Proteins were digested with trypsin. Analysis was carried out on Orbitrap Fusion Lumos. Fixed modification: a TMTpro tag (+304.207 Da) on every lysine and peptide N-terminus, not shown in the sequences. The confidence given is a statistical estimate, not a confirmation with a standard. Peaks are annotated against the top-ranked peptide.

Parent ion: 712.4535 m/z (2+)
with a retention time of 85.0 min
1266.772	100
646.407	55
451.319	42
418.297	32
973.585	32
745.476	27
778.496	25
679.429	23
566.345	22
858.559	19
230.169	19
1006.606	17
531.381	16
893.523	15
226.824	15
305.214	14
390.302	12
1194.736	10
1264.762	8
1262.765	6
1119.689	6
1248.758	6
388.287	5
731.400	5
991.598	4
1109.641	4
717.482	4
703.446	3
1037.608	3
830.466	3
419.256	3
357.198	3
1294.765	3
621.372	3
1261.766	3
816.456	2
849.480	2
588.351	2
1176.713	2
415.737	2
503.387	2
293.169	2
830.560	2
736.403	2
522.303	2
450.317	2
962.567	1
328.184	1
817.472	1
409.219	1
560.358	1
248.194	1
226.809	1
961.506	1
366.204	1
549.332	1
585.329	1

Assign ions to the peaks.
451.32 is y1, 566.35 is y2, 679.43 is y3, 778.50 is y4, 893.52 is y5, 1006.61 is y6, 418.30 is b1, 531.38 is b2, 646.41 is b3, 745.48 is b4, 858.56 is b5, 973.59 is b6, 390.30 is a1, 503.39 is a2, 717.48 is a4, 830.56 is a5, 703.45 is parent-H2O(2+), 328.18 is internal LDV, 305.21 is intact tag

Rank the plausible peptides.
LLDVLDK (0.99)

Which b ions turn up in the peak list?
b1, b2, b3, b4, b5 and b6.

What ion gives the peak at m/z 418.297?
The signal at m/z 418.297 is annotated b1: the first residue (L), charge 1+.